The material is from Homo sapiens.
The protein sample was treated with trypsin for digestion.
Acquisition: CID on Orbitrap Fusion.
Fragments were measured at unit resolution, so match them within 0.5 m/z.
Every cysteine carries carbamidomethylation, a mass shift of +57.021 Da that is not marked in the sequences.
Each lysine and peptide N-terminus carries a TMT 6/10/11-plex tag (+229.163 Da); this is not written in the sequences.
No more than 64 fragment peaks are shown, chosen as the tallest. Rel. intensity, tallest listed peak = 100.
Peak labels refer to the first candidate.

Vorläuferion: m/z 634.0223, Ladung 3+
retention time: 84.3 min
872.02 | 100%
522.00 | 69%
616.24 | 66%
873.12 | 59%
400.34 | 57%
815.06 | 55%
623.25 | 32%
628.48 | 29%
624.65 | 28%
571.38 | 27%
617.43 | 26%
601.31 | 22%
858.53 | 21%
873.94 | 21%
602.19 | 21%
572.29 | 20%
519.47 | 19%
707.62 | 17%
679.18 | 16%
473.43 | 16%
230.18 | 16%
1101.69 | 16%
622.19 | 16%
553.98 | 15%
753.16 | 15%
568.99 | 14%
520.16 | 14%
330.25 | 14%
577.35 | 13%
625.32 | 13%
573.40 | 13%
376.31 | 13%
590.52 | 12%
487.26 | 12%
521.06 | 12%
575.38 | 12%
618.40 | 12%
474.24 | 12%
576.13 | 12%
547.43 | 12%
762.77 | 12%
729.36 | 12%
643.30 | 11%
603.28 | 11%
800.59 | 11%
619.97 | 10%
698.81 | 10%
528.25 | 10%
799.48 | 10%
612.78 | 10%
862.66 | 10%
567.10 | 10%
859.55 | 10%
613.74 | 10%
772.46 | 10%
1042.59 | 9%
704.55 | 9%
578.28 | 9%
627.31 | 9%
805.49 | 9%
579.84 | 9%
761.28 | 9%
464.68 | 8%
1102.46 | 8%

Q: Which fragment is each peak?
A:
799.48 y5
400.34 y5 2+
1042.59 y7 +NE
522.00 y7 2+
643.30 y9 2+ +LE
707.62 y10 2+ +E
487.26 b2 +QE
616.24 b3 +E
729.36 b4 +L
858.53 b5 +E
1101.69 b7 +NE
579.84 b8 2+ +G
815.06 b10 2+ +LK
330.25 a1
617.43 b3 M+1
859.55 b5 M+1

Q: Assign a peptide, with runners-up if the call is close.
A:
1. QEELENEGLKPR | 0.99

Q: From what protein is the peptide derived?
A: PR domain zinc finger protein 2 (PRDM2, Q13029), residues 1102 to 1113.

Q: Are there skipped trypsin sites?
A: The peptide contains none.

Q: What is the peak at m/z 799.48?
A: For m/z 799.48, the assignment is y5: the last 5 residues (GLKPR), charge 1+.

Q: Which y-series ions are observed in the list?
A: y5, y7, y9 and y10.